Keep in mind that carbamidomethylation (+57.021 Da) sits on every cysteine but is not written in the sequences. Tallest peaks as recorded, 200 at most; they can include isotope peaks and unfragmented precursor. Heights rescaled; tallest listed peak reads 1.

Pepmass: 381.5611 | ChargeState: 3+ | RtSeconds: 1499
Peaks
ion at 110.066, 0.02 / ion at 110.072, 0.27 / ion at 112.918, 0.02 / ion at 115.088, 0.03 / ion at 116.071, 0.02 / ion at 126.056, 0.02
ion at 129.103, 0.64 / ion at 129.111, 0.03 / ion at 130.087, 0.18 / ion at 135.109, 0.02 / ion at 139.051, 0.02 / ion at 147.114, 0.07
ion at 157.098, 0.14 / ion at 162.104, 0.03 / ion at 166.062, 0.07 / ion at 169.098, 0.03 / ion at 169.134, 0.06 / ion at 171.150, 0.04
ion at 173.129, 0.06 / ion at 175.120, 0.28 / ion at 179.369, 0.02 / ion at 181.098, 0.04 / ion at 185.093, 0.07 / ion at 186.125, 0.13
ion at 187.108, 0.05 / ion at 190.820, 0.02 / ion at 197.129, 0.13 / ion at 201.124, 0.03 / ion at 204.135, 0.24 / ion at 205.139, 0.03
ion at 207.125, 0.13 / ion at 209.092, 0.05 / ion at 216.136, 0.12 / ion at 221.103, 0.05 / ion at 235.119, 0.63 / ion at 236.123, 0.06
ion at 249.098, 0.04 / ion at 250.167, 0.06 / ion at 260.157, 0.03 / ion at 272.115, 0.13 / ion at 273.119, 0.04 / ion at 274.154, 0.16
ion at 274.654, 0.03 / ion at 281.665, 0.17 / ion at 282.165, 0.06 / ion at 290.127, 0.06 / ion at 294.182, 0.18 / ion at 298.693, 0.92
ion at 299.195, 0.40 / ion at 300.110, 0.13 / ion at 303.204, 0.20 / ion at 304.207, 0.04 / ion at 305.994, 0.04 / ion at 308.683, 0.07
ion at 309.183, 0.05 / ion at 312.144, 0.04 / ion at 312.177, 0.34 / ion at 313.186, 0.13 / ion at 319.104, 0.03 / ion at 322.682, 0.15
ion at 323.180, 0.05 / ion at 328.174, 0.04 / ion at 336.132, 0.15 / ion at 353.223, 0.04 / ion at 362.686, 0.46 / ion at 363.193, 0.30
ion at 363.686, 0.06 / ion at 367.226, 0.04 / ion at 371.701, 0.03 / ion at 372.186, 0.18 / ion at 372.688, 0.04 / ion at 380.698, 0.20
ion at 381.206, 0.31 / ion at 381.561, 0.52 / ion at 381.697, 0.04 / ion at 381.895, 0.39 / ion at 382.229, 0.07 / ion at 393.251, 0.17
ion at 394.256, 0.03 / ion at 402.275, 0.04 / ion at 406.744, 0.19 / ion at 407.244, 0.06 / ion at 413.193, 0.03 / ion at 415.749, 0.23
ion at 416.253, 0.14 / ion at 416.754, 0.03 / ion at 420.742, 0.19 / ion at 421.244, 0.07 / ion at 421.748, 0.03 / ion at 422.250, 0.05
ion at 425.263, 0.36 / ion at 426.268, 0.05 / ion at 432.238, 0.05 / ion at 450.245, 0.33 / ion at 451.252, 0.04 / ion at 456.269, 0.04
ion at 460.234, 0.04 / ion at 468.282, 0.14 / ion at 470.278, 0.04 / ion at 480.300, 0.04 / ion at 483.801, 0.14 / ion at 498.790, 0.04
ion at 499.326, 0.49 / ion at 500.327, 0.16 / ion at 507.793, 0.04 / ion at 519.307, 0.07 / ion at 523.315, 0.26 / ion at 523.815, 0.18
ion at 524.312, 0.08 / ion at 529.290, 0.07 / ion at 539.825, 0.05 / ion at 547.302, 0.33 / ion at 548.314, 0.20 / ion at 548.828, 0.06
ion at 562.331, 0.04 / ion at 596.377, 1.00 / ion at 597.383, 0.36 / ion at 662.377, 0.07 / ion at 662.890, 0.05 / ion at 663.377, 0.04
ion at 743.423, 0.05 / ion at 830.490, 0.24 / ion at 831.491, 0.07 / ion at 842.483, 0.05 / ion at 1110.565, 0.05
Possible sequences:
* PSKPHPPVVGK | very high, 99%
Modified residues: none | Share of listed intensity explained: 65% | Protein match: Fibronectin type 3 and ankyrin repeat domains protein 1 (FANK1, Q8TC84) | Organism: Homo sapiens | Residues the ladder does not order: none
Assignments: [(110.072, "imm. H"), (129.103, "y1-H2O"), (130.087, "y1-NH3"), (147.114, "y1"), (157.098, "b3^2"), (169.134, "internal-PV-CO"), (185.093, "b2"), (186.125, "y2-H2O"), (187.108, "y2-NH3"), (197.129, "internal-PV"), (204.135, "y2"), (205.139, "y2 13C"), (207.125, "internal-PH-CO"), (216.136, "internal-SK"), (235.119, "internal-PH"), (236.123, "internal-PH 13C"), (250.167, "y5^2"), (274.154, "b5^2"), (274.654, "b5^2 13C"), (294.182, "internal-PPV"), (298.693, "y6^2"), (299.195, "y6^2 13C"), (303.204, "y3"), (304.207, "y3 13C"), (313.186, "b3"), (322.682, "b6^2"), (353.223, "internal-PVVG"), (367.226, "y7^2"), (381.561, "parent^3"), (381.895, "parent^3 13C"), (382.229, "parent^3 13C2"), (393.251, "internal-PPVV"), (394.256, "internal-PPVV 13C"), (402.275, "y4"), (415.749, "y8^2"), (416.253, "y8^2 13C"), (416.754, "y8^2 13C2"), (420.742, "b8^2"), (421.244, "b8^2 13C"), (421.748, "b8^2 13C2"), (450.245, "internal-SKPH"), (451.252, "internal-SKPH 13C"), (470.278, "b9^2"), (498.790, "b10^2"), (499.326, "y5"), (500.327, "y5 13C"), (519.307, "a5"), (523.315, "y10^2"), (523.815, "y10^2 13C"), (524.312, "y10^2 13C2"), (529.290, "b5-H2O"), (547.302, "b5"), (596.377, "y6"), (597.383, "y6 13C"), (830.490, "y8"), (831.491, "y8 13C")]

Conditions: Taxon: Homo sapiens. Note that fragmentation was by HCD.